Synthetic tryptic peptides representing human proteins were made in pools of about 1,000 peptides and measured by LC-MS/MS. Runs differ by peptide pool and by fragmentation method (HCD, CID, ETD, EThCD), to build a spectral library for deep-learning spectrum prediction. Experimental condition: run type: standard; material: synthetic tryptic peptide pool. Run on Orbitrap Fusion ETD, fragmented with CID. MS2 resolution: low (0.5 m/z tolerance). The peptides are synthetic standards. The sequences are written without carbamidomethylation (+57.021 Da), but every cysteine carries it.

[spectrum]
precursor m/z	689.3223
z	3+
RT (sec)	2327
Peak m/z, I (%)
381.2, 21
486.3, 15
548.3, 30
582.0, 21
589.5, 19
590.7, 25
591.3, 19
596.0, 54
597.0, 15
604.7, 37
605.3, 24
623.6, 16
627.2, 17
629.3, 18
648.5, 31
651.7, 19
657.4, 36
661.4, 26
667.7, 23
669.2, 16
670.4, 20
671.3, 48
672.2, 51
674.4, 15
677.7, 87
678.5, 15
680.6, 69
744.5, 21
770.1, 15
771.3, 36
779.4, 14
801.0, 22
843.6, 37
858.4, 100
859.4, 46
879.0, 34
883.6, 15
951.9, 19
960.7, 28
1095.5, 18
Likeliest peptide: KEIEEYSDTLSNFESFK - near certain, 99%
PTMs: none; Precursor mass error: -3.7 ppm; Matched intensity: 44%; Observed mass: 2064.945 Da; Peptide ends: one end was not made by the enzyme; Residues the ladder does not order: K1-E5, Y6-T9, F13-E14, S15-K17
Peak labels:
* 381.2 = y3
* 657.4 = y5
* 771.3 = y6
* 858.4 = y7
* 486.3 = y8(2+)
* 629.3 = b5
* 1095.5 = b9
* 548.3 = b9(2+)
* 604.7 = b10(2+)
* 648.5 = b11(2+)
* 843.6 = b14(2+)
* 596.0 = b10-18(2+)
* 770.1 = b13-18(2+)
* 960.7 = b16(2+) or y16-18(2+)
* 859.4 = y7+i